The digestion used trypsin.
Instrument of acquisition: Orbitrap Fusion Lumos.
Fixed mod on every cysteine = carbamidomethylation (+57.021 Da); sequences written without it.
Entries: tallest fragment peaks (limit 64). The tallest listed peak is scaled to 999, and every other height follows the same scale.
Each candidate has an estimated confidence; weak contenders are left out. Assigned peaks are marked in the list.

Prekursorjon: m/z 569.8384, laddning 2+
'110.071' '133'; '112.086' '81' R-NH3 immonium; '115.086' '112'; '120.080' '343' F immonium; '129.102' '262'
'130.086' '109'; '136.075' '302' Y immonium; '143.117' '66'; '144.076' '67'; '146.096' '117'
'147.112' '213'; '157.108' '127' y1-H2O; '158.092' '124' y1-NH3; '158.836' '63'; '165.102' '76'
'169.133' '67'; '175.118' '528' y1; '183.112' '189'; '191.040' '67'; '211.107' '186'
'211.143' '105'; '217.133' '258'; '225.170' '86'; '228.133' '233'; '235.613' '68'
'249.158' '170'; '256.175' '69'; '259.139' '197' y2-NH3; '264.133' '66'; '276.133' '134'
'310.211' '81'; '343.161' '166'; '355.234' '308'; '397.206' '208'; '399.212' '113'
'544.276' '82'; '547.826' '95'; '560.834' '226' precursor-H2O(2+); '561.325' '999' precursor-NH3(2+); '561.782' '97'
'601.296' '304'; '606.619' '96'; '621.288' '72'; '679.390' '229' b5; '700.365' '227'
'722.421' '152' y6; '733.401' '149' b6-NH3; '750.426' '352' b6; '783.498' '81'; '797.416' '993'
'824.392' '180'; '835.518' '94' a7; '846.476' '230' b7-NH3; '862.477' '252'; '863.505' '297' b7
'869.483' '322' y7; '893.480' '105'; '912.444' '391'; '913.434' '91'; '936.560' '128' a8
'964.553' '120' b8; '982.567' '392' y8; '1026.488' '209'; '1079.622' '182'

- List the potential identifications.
  RLFYVALTR (confidence 99%)
Apparently also in the isolation window: LNDPVGFSYK [z=2] - y1 147.112, b2 228.133, b3 343.161, y3 397.206, y4 544.276, y5 601.296, y6 700.365, y7 797.416, y8 912.444, y9 1026.488